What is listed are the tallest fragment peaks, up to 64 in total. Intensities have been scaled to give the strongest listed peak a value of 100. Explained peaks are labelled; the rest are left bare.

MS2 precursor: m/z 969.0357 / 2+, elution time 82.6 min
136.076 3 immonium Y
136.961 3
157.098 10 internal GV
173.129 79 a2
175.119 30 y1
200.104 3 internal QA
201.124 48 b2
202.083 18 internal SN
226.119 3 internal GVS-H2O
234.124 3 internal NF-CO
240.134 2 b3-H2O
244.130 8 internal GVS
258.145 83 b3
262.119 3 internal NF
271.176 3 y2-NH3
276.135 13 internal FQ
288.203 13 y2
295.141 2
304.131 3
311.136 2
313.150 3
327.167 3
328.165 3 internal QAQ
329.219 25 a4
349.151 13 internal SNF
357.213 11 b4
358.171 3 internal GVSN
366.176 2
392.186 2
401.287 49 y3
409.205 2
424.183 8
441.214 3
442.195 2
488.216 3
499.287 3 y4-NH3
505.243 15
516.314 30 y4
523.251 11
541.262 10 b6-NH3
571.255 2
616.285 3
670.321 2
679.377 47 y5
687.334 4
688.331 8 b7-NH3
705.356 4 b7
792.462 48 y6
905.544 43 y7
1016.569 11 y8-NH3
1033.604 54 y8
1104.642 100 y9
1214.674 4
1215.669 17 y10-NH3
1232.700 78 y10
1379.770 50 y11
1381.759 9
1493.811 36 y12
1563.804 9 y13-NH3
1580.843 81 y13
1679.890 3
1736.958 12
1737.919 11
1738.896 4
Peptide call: SIGVSNFQAQLLYDLLR
Probability: 0.99
Runners-up: none in contention
Modifications: none
Elemental formula: C88H141N23O26
Share of listed intensity explained: 90%
Bonds covered: 15 of 16
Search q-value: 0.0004
Source protein: NADP-dependent oxidoreductase domain-containing protein (SMACR_04649, A0A8S8ZGR5)
Protein positions: 273-289
Organism: Sordaria macrospora
Order not shown by the fragments: S1-I2

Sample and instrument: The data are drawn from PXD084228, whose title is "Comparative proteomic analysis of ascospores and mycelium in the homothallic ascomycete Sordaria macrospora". Species sampled: Sordaria macrospora. Conditions of this sample: genotype: wild type; medium: SWG medium. The peptides result from digestion with trypsin. Spectra from Q Exactive HF, fragmentation method HCD.